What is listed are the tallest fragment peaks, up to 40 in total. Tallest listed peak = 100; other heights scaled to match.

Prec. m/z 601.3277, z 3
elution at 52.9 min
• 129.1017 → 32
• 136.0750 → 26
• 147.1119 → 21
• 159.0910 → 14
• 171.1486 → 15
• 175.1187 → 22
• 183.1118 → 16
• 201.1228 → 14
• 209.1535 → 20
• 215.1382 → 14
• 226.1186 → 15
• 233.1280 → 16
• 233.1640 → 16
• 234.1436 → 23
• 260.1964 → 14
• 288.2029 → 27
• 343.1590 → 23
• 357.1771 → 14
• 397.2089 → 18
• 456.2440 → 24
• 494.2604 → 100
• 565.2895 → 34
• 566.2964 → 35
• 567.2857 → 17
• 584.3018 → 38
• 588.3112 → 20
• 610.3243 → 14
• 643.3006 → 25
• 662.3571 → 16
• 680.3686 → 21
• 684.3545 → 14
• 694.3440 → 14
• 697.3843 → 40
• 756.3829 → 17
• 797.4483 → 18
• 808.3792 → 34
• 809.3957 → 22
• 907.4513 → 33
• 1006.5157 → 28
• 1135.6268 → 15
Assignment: QVDLQIVVVNEAPYSK 0.99
Modified residues: none
Molecular formula: C81H132N20O26
Monoisotopic mass: 1800.9622 Da
Precursor mass error: -0.5 ppm
Explained intensity: 57%
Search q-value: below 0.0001
Measured neutral mass: 1800.961 Da
Fragment ions: 494.2604 is y4+, 697.3843 is b6+, 584.3018 is b5+, 566.2964 is b5-H2O+, 808.3792 is y7+, 565.2895 is y5+, 907.4513 is y8+, 129.1017 is y1-H2O+, 1006.5157 is y9+, 136.0750 is Y immonium, 456.2440 is b4+, 343.1590 is b3+, 234.1436 is y2+, 147.1119 is y1+, 397.2089 is y3+, 694.3440 is y6+, 357.1771 is internal DLQ

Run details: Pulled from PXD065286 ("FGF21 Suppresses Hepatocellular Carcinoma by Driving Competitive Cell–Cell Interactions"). Sample from Canis lupus familiaris. Digestion of the proteins employed trypsin. Mass spectrometer used: Q Exactive.